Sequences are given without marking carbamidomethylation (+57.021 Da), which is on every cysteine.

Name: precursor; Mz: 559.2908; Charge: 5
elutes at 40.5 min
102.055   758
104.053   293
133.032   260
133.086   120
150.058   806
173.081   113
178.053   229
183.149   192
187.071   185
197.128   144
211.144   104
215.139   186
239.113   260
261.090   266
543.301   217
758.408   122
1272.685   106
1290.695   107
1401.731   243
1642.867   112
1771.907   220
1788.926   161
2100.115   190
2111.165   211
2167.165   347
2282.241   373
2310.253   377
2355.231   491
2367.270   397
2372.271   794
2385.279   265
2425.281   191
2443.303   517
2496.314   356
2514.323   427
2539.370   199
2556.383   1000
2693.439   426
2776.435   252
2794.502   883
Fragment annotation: 102.055 [a1] | 104.053 [Imm-M] | 150.058 [y1] | 183.149 [internal PL-CO] | 187.071 [internal EG] | 211.144 [internal PL] | 215.139 [a2] | 261.090 [y2-H2O] | 758.408 [b13-NH3^2] | 1272.685 [b11-H2O] | 1290.695 [b11] | 1401.731 [b12-H2O] | 1642.867 [b14-H2O] | 1771.907 [b15-H2O] | 2100.115 [b18-H2O] | 2310.253 [b20-H2O] | 2367.270 [b21-H2O] | 2385.279 [b21] | 2496.314 [b22-H2O] | 2514.323 [b22]
Top candidate: ELQEGARQKLHELQEKLSPLGEEM
Certainty: 0.60
Also possible: something unlisted [0.40]

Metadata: Source organism: Homo sapiens. Sample details: material: serum. No protease digestion was performed before the peptides were measured. Analysis was carried out on Q Exactive.